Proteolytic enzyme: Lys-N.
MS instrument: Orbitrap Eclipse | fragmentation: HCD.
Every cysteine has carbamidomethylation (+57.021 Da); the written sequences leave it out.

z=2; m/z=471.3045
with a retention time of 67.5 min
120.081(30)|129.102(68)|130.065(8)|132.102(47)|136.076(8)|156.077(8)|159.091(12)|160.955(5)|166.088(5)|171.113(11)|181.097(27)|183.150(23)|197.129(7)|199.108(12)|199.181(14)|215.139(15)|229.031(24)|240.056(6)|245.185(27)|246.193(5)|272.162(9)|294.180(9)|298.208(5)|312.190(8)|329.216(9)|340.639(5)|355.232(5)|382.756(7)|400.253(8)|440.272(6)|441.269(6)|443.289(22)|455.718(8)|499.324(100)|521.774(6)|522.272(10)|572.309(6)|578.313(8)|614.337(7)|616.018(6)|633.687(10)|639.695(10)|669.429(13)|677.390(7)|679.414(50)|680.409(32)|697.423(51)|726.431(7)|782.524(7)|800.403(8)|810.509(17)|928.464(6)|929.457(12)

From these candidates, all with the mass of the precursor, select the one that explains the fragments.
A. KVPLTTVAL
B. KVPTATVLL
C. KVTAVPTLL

Choice C, KVTAVPTLL. Matched b and y ions per candidate: 2 for A, 4 for B and 8 for C.

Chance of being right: 0.99
Marked peaks:
- 132.102: y1
- 245.185: y2
- 443.289: y4
- 329.216: b3
- 400.253: b4
- 499.324: b5
- 697.423: b7
- 810.509: b8
- 312.190: b3-NH3
- 679.414: b7-H2O
- 669.429: a7
- 171.113: internal-AV
- 181.097: internal-PT-H2O
- 197.129: internal-VP
- 199.108: internal-PT
- 215.139: internal-TL
- 272.162: internal-VTA